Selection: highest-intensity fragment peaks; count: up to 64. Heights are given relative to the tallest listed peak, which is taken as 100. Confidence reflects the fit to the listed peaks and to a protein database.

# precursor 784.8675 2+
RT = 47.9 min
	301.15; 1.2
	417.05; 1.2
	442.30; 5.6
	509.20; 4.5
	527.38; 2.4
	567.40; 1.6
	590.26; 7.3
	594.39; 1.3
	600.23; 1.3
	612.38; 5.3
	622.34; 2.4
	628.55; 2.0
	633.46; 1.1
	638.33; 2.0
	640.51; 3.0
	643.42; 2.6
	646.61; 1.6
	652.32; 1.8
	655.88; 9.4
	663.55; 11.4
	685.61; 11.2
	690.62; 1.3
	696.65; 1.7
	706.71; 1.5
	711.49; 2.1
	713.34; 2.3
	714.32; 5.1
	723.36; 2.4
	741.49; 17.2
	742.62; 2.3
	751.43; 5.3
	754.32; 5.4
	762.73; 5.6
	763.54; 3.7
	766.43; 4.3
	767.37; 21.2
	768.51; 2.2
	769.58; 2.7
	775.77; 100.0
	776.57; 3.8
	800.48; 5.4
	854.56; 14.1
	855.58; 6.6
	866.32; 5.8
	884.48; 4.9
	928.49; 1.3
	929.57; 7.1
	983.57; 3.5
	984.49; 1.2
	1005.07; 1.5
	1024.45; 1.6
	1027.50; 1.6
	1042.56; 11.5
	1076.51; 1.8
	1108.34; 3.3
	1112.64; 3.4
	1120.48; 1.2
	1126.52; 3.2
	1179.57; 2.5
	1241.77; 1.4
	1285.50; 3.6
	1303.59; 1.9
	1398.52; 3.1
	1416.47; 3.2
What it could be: {"EEMHLEDSANFIK[Label:13C(6)]": "99%"}
Modified residues: a heavy SILAC label on K13
Chemical formula: C61[13C]6H103N17O24S
Taxon: Mus musculus
Order not shown by the fragments: H4-L5, S8-F11, I12-K13
Assigned peaks:
* 509.20 = b4-H2O
* 612.38 = a5
* 622.34 = b5-H2O
* 640.51 = b5
* 655.88 = y11^2+
* 685.61 = y6
* 711.49 = y12-H2O^2+
* 741.49 = a6
* 751.43 = b6-H2O
* 775.77 = precursor-H2O^2+
* 800.48 = y7
* 884.48 = b7
* 929.57 = y8
* 1042.56 = b9 or y9
* 1179.57 = y10
* 1303.59 = b11

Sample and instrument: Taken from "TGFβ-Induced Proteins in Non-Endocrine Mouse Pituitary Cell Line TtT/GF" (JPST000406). The sample under study is from Mus musculus. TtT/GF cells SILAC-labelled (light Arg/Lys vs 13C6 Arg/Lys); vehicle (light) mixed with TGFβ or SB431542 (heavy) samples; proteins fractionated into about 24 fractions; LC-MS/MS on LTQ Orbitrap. Sample details: strain: TtT/GF; material: cultured cells; silac mix: vehicle (light) and TGFβ (heavy); fraction: fraction 2. Digestion of the proteins employed trypsin. Instrument for these spectra: LTQ Orbitrap. Low-resolution MS/MS; allow 0.5 m/z on fragment masses.